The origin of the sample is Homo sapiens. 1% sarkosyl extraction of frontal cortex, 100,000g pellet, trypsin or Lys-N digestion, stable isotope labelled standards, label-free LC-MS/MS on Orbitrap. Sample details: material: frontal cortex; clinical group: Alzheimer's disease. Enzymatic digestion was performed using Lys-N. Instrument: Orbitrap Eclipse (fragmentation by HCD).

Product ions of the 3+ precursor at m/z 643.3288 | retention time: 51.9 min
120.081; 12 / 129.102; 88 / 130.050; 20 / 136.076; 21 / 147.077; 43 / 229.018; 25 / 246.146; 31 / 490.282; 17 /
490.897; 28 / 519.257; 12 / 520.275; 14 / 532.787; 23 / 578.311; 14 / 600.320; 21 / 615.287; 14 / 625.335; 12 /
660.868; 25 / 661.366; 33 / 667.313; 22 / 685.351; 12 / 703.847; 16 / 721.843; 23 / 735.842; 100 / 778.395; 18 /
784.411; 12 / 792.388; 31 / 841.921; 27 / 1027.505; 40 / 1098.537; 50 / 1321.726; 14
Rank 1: KLM[Oxidation]LPDTC[Carbamidomethyl]RSDHIVVQ
Certainty: high
PTMs: oxidation on M3 and carbamidomethylation on C8; Theoretical neutral mass: 1926.9656 Da; Error: -0.5 ppm; From protein: AP-3 complex subunit beta-2 (AP3B2, Q13367); Protein positions: 998-1013; Organism: Homo sapiens
Peak labels: 735.842 b12^2, 147.077 y1, 246.146 y2, 792.388 b13^2, 841.921 b14^2, 667.313 b11^2, 130.050 y1-NH3